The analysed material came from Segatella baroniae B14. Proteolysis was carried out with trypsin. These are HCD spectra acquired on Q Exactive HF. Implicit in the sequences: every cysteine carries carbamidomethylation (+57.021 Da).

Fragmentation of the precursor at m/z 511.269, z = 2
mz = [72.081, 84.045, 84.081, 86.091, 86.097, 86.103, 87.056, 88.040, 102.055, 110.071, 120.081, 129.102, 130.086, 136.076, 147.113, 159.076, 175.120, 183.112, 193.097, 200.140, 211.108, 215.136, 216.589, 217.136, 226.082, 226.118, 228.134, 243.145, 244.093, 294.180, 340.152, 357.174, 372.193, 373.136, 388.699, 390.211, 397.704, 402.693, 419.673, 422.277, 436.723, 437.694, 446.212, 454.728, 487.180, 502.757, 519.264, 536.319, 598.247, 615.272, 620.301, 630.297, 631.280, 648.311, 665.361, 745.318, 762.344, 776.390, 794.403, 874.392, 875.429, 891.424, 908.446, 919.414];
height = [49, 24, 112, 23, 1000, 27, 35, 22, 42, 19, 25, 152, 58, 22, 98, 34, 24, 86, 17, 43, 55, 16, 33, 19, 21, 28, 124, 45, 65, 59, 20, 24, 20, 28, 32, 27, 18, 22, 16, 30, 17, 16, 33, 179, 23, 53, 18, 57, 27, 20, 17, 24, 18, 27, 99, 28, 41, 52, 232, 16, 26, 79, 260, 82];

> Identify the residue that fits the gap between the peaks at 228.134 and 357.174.
The residue mass of glutamate (E) is 129.043, which matches the gap of 129.040.

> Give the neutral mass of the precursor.
The neutral mass is 1020.523 Da, from (m/z − 1.00728) × 2.

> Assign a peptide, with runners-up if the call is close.
1. INEENKFK: 99%

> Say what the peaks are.
86.10: imm(L/I), 908.45: y7, 794.40: y6, 454.73: y7^2, 129.10: y1-H2O, 228.13: b2, 84.08: imm(K-NH3), 665.36: y5, 147.11: y1, 891.42: y7-NH3, 244.09: internal NE, 294.18: y2, 130.09: y1-NH3, 536.32: y4, 211.11: b2-NH3, 502.76: precursor-NH3^2, 776.39: y6-H2O, 243.15: internal NK, 200.14: a2, 102.06: imm(E), 87.06: imm(N), 446.21: y7-NH3^2, 388.70: y6-H2O^2, 422.28: y3, 373.14: internal NEE, 390.21: internal NKF, 875.43: b7, 120.08: imm(F), 84.05: imm(E-H2O), 357.17: b3, 487.18: internal NEEN, 226.08: internal NE-H2O, 340.15: b3-NH3, 397.70: y6^2

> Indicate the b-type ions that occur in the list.
b2, b3 and b7.

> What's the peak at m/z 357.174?
The ion b3 gives the peak at m/z 357.174; it corresponds to the first 3 residues (INE), charge 1+.

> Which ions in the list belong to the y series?
y1, y2, y3, y4, y5, y6 and y7.